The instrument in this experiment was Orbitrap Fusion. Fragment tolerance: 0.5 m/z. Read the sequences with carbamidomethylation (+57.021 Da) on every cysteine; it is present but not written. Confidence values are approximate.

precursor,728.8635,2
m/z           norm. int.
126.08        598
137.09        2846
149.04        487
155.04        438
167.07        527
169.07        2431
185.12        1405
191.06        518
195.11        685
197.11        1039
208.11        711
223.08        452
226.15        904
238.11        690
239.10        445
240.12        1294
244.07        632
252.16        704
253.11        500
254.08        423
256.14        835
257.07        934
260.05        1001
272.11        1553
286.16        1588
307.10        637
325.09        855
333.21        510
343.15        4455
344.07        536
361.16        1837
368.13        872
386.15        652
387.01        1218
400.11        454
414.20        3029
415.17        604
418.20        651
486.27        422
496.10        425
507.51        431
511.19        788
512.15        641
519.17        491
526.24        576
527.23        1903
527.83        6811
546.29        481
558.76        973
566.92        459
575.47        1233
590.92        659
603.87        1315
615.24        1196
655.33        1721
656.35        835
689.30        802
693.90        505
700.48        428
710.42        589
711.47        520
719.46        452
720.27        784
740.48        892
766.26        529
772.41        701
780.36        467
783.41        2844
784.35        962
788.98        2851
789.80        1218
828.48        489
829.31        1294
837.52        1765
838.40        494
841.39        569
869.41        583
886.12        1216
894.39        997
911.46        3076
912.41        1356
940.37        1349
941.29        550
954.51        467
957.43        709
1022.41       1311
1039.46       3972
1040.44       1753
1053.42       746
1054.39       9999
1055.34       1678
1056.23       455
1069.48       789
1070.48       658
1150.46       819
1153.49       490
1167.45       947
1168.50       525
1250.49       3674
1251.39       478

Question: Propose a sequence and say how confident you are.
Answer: ASMQQQQQLASAR(+10.01)
Certainty: 99%

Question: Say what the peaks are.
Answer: [(185.12, "y1"), (256.14, "y2"), (343.15, "y3"), (414.20, "y4"), (527.23, "y5"), (655.33, "y6"), (783.41, "y7"), (911.46, "y8"), (1039.46, "y9"), (1167.45, "y10"), (418.20, "b4"), (546.29, "b5"), (167.07, "y1-H2O"), (238.11, "y2-H2O"), (325.09, "y3-H2O"), (894.39, "y8-NH3"), (272.11, "b3-H2O"), (400.11, "b4-H2O"), (415.17, "y4 isotope"), (656.35, "y6 isotope"), (1040.44, "y9 isotope"), (1168.50, "y10 isotope")]

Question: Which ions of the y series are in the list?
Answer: y1, y2, y3, y4, y5, y6, y7, y8, y9 and y10.